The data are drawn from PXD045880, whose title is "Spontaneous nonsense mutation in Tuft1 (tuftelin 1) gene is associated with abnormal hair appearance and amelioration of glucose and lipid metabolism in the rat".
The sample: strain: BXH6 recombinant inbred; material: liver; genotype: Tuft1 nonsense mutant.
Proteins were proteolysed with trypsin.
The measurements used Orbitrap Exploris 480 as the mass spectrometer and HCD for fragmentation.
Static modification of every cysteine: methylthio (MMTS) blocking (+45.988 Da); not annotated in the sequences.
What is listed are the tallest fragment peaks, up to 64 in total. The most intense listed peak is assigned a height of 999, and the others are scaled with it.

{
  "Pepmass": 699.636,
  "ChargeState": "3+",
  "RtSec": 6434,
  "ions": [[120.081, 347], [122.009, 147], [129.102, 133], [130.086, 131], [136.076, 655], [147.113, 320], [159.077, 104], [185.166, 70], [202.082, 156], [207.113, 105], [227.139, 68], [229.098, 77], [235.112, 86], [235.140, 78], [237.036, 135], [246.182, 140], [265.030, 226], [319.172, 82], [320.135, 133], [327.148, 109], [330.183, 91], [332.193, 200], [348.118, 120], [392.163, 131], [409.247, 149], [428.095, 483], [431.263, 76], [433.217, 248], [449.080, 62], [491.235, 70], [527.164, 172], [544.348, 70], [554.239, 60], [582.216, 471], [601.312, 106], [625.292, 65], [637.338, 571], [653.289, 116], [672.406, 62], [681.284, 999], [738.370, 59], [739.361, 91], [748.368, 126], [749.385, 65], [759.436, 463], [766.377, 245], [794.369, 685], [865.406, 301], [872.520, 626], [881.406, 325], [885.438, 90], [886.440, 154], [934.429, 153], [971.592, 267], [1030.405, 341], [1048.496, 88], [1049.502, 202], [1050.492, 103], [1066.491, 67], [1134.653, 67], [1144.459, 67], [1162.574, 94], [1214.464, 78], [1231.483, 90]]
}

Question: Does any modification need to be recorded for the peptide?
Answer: Reportable modification: yes; cyclisation to pyroglutamate on the N-terminus.

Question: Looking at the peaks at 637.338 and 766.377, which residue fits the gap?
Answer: The step is 129.039; glutamate (E) has residue mass 129.043 and matches it.

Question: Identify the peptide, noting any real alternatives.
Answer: (pyro)-QAHLCVLASDCDEPMYVK (0.90)

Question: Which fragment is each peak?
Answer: 129.102: y(1)-H2O, 130.086: y(1)-NH3, 136.076: immonium Y, 147.113: y(1), 159.077: internal AS, 229.098: internal PM, 246.182: y(2), 319.172: y(5) 2+, 320.135: b(3), 392.163: internal PMY, 409.247: y(3), 433.217: b(4), 491.235: internal PMYV, 582.216: b(5), 637.338: y(5), 653.289: a(6), 681.284: b(6), 748.368: y(6)-H2O, 766.377: y(6), 794.369: b(7), 865.406: b(8), 881.406: y(7), 934.429: b(9)-H2O, 1030.405: y(8)
Likely also present: DCYVLSQLVGQK/2 at m/z 699.84, with 265.030: b(2), 332.193: y(3), 428.095: b(3), 431.263: y(4), 527.164: b(4), 544.348: y(5), 672.406: y(6), 759.436: y(7), 872.520: y(8), 971.592: y(9), 1134.653: y(10)